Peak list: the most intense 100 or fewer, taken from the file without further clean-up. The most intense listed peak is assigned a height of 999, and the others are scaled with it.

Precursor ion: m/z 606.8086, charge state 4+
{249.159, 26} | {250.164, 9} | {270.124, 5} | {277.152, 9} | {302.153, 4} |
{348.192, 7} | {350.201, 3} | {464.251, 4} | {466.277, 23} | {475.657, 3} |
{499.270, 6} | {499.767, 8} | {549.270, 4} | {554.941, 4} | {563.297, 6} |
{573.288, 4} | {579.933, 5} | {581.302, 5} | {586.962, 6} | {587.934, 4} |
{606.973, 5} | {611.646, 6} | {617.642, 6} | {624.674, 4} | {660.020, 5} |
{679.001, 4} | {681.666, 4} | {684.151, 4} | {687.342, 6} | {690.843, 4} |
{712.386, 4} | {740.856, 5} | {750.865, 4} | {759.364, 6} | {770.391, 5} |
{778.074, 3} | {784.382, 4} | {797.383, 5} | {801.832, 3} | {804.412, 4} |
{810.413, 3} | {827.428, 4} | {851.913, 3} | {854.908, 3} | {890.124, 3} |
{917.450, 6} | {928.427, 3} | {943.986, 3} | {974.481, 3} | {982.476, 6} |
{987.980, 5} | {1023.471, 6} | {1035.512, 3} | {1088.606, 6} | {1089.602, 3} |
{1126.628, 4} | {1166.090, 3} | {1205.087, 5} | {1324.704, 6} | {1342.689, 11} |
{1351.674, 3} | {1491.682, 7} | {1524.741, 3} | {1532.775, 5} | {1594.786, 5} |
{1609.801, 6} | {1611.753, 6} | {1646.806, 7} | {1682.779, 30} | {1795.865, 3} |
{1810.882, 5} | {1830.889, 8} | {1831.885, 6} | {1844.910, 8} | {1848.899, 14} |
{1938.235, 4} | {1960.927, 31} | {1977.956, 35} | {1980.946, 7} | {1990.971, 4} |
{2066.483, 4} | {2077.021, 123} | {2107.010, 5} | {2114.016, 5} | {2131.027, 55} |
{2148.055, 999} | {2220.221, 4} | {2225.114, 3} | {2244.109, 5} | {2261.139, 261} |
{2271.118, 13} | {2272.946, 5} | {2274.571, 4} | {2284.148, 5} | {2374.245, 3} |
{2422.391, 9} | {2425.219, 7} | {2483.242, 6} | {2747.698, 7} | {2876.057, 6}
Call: YLALFTDTGYIWM[+15.9949]GTASLKEK (60%)
Fragment matches:
mz,ion
249.159,a2
250.164,a2 isotope
277.152,b2
348.192,b3
982.476,b9
2077.021,y18
2131.027,b19-H2O
2148.055,y19
2244.109,y20-NH3
2261.139,y20

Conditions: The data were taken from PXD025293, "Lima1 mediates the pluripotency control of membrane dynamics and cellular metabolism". The sample originates from Mus musculus. Experimental condition: treatment: proximity-dependent biotinylation of Lima1 interactors; extract: anti-biotin antibody enrichment of biotinylated peptides. The protease used was trypsin. Acquisition was done on timsTOF Pro. Fragment m/z values are singly charged equivalents where a charge could be assigned, and as recorded otherwise.